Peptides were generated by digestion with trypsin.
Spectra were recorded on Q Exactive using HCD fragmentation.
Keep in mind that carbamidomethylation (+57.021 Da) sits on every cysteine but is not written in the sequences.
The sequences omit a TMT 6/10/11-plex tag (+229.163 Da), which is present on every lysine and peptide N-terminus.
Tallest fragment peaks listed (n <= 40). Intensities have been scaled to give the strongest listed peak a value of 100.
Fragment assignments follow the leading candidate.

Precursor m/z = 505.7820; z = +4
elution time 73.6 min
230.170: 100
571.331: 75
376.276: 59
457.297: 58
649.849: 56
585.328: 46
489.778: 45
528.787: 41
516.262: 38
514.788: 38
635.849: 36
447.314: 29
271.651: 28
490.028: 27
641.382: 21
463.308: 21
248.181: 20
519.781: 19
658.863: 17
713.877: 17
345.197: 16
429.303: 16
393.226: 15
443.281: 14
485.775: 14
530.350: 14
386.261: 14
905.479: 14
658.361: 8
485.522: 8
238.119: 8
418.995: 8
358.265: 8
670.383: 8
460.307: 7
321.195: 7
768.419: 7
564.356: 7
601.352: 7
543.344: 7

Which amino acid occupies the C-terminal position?
The residue is lysine (K).

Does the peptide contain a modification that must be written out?
Yes, this peptide carries oxidation on M12.

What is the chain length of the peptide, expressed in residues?
The peptide has 14 residues.

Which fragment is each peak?
230.170 = cleaved tag | 345.197 = b(1)+ | 358.265 = y(1)-H2O+ | 376.276 = y(1)+ | 393.226 = b(5)++ | 429.303 = y(2)-H2O+ | 447.314 = y(2)+ | 489.778 = p-CH4SO++++ | 490.028 = p-CH4SO++++ isotope | 516.262 = b(3)+ | 519.781 = b(8)-H2O++ | 528.787 = b(8)++ | 530.350 = y(3)-CH4SO+ | 585.328 = b(9)++ | 649.849 = b(10)++ | 713.877 = b(11)++ | 768.419 = b(5)-NH3+

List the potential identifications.
DNGIRPSSLEQM(ox)AK
Certainty: highly likely, 90%

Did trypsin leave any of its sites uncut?
Zero.

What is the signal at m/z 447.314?
mz=447.314; ion=y(2)+; description=the last 2 residues (AK), charge 1+

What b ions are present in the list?
b1, b3, b5, b8, b9, b10 and b11.